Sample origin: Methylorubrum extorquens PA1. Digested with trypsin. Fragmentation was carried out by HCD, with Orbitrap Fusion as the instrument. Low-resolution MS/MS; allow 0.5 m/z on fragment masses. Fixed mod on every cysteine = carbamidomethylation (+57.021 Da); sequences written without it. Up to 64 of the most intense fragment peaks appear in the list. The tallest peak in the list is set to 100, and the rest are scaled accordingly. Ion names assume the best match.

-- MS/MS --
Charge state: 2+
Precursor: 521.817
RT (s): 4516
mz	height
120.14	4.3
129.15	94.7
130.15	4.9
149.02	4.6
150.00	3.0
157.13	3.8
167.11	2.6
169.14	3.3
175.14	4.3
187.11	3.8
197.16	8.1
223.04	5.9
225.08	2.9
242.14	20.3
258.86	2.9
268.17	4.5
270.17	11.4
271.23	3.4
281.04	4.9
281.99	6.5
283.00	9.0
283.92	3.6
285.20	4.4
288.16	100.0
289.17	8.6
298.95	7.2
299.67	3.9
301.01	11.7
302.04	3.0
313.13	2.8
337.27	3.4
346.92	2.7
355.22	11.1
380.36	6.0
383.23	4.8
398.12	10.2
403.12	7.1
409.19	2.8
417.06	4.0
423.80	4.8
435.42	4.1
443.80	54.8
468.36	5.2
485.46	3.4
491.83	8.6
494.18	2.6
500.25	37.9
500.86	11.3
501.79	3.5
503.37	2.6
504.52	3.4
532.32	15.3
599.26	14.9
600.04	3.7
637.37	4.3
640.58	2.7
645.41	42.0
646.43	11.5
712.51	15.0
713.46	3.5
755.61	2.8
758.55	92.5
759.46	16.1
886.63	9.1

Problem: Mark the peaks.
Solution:
m/z 175.14: y1 +R
m/z 288.16: y2 +I
m/z 403.12: y3 +D
m/z 532.32: y4 +E
m/z 645.41: y5 +L
m/z 758.55: y6 +L
m/z 886.63: y7 +K
m/z 443.80: y7++
m/z 285.20: b2 +(+43.01)-IK
m/z 398.12: b3 +L
m/z 640.58: b5 +LE
m/z 755.61: b6 +D
m/z 270.17: y2-H2O
m/z 268.17: b2-NH3
m/z 380.36: b3-H2O
m/z 129.15: a1
m/z 646.43: y5 13C
m/z 759.46: y6 13C

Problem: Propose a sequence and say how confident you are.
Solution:
  (+43.01)-IKLLEDIR [85%]

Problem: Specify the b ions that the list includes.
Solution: b2, b3, b5 and b6.

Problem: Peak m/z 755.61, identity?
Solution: m/z 755.61 is assigned as b6, that is, the first 6 residues (IKLLED), charge 1+.

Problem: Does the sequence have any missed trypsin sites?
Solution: 1 found, after K2.